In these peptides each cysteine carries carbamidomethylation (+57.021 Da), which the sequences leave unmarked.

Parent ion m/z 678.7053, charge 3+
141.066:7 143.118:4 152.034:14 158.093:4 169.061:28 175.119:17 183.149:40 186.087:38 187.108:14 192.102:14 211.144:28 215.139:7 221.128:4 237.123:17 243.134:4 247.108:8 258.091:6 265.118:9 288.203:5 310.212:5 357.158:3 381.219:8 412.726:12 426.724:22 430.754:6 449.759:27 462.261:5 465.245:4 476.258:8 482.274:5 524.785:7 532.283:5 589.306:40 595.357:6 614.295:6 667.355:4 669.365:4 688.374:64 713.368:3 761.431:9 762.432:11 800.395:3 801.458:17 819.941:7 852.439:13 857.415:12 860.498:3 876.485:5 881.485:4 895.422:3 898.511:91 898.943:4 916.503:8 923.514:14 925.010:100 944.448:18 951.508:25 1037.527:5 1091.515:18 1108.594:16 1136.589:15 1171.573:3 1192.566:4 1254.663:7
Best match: GQPIDRLPCVPIVGNTAAR (99%)
Modified residues: only the fixed ones | Monoisotopic mass: 2033.0840 Da | Cleavages seen: 13 of 18 | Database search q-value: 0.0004 | Measured neutral mass: 2033.094 Da | Residues whose order the peaks leave open: G1-Q2, P8-C9, N15-A18
Identified fragments:
  158.093 a2
  169.061 b2-NH3
  175.119 y1
  183.149 internal-PI-CO
  186.087 b2
  211.144 internal-PI
  258.091 internal-PC
  310.212 internal-VPI
  357.158 internal-PCV
  449.759 y9++
  482.274 internal-PIDR
  532.283 y5
  589.306 y6
  595.357 internal-PIDRL
  667.355 b6
  688.374 y7
  762.432 y14++
  801.458 y8
  819.941 y15++
  876.485 y16++
  881.485 y9-NH3
  898.511 y9
  916.503 y17-NH3++
  925.010 y17++
  1037.527 b9
  1108.594 a10
  1136.589 b10
  1254.663 y12

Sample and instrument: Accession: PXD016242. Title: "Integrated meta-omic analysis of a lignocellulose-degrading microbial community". Proteins were proteolysed with trypsin. Instrument: Q Exactive, HCD.